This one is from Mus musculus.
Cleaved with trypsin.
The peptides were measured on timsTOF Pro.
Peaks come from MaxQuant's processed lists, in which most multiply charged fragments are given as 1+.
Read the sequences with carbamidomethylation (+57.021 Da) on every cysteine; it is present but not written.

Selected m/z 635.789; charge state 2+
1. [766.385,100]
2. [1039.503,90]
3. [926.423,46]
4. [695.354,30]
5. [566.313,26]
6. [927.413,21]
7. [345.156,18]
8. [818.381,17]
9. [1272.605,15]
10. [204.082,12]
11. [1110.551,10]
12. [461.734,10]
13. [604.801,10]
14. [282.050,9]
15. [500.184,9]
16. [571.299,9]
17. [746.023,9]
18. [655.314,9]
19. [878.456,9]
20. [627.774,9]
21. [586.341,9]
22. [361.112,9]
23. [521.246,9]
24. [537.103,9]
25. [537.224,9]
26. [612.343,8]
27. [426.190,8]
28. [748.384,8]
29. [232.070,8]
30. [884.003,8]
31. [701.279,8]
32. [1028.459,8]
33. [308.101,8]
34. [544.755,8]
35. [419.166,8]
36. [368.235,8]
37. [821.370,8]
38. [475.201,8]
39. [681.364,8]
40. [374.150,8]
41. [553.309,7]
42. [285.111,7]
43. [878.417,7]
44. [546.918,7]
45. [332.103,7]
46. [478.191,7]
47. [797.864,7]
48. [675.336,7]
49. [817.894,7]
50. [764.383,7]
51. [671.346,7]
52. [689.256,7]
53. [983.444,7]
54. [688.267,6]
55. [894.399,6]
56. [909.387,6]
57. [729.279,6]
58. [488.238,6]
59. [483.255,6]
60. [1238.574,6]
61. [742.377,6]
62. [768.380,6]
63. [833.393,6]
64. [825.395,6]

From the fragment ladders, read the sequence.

For the precursor at m/z 635.789 in charge state 2+, the neutral mass is 1269.563 Da.

Take water plus a proton (19.018) as the start and read the y series from the C-terminus:
y? 566.313: +547.295 = a gap, not read here
y? 695.354: +129.041 = E
y? 766.385: +71.031 = A
y? 926.423: +160.038 = C(+57.02)
y? 1039.503: +113.080 = L/I
y? 1110.551: +71.048 = A
Remaining mass between the last y ion and MH+: 160.02 = C(+57.02)

b series from the N-terminal end, starting value H+ (1.007):
b2 232.070: +231.063 = a gap consistent with A + C(+57.02)
b3 345.156: +113.086 = L/I

Together the steps give CALCAE<547.295>, with each open stretch written as its mass. Mass does not tell L from I, so L stands for either.

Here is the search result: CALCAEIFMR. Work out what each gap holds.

IFMR weighs 547.294, for the gap of 547.295.
The whole peptide comes to 1269.567 Da, against 1269.563 measured.

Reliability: 99%
Peak labels:
566.31,y4
695.35,y5
766.39,y6
926.42,y7
1039.50,y8
1110.55,y9
232.07,b2
345.16,b3
748.38,y6-H2O
909.39,y7-NH3
204.08,a2
521.25,int EIFM